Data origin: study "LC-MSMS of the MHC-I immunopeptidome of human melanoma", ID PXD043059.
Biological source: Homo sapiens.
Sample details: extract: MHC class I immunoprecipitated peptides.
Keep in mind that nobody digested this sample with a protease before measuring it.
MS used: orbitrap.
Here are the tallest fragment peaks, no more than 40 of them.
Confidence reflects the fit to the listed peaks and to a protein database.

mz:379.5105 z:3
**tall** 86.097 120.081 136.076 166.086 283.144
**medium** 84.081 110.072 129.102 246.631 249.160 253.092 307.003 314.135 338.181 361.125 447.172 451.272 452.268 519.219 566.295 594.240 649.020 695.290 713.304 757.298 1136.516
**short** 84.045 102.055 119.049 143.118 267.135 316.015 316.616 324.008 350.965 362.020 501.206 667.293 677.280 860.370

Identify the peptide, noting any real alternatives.
IYFGHHDTF (firm)

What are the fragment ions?
y1 (166.086); y2 (267.135); y4 (519.219); y6 (713.304); y7 (860.370); y4-H2O (501.206); y6-H2O (695.290); a2 (249.160); prec (1136.516); int(HD) (253.092); int(GHHD) (447.172); imm(L/I) (86.097); imm(H) (110.072); imm(F) (120.081); imm(Y) (136.076)